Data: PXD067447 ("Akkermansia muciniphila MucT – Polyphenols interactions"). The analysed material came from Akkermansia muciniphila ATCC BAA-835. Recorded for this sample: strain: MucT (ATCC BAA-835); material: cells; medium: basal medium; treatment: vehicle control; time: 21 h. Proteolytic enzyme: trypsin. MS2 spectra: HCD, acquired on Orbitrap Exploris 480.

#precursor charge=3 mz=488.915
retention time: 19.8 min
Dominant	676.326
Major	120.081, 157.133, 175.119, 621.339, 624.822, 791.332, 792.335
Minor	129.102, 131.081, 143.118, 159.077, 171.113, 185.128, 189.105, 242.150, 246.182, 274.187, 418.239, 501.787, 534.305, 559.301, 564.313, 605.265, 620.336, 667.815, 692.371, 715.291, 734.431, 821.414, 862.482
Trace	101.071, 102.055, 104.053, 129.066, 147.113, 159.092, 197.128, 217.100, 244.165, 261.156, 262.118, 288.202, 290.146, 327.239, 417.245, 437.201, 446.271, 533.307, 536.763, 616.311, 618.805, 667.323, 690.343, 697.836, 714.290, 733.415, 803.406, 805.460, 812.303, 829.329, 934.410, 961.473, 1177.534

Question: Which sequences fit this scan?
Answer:
1. ICMDVLRTDKDR: 99%

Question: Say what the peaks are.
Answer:
175.12,y1+
290.15,y2+
418.24,y3+
501.79,y8++
559.30,y9++
624.82,y10++
676.33,y11++
217.10,b2+
667.32,y11-H2O++
667.82,y11-NH3++
189.11,a2+
104.05,M immonium
Likely also present: LGALSSGLTR, charge 2, m/z 487.78; its peaks: b2+ 171.11, b3+ 242.15, y4+ 446.27, y5+ 533.31, y6+ 620.34, y7+ 733.42